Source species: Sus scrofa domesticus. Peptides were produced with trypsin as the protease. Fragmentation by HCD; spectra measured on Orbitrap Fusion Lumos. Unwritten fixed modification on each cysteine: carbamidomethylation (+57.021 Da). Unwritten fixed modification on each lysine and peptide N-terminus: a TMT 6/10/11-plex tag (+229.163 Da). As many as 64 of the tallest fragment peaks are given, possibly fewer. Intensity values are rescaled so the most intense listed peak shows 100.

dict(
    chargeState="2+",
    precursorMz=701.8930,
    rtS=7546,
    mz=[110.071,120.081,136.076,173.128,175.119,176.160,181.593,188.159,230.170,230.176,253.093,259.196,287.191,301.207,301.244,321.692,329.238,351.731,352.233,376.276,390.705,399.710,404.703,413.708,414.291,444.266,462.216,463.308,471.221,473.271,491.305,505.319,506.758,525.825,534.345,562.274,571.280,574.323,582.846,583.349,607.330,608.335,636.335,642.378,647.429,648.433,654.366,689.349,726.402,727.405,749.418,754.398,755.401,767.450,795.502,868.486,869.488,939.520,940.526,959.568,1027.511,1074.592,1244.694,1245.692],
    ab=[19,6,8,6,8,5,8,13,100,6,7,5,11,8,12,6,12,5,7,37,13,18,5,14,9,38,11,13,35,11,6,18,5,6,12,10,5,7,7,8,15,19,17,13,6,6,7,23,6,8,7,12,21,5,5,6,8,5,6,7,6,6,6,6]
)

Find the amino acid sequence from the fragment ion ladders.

For precursor m/z 701.8930 and charge 2+: neutral mass 1401.771 Da.

y ions in order from the C-terminus, measured from water plus a proton (19.018):
y1 376.276: +357.258 = K(+229.16)
y2 491.305: +115.029 = D
y3 654.366: +163.061 = Y
y4 767.450: +113.084 = L/I
Gap from the last y ion to MH+: 635.33 = a gap, left open

b series (read from the N-terminus; start 1.007, a proton):
b1 287.191: +286.184 = G with the terminal +229.16
b2 473.271: +186.080 = W
b3 636.335: +163.064 = Y
b4 749.418: +113.083 = L/I
b6 1027.511: +278.093 = maybe D + Y, or F + M, or M + M(+15.99); order not shown
Final b -> MH+ less water: 357.26 = K(+229.16)

This spectrum was matched to GWYLYDK, which has a computed mass of 1401.770 Da. Note that the steps do not separate L from I.

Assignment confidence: almost certain
Peaks accounted for: 136.08 -> immonium Y, 230.17 -> cleaved tag, 259.20 -> a1, 287.19 -> b1, 376.28 -> y1, 473.27 -> b2, 491.31 -> y2, 608.34 -> a3, 636.34 -> b3, 654.37 -> y3, 749.42 -> b4, 767.45 -> y4, 1027.51 -> b6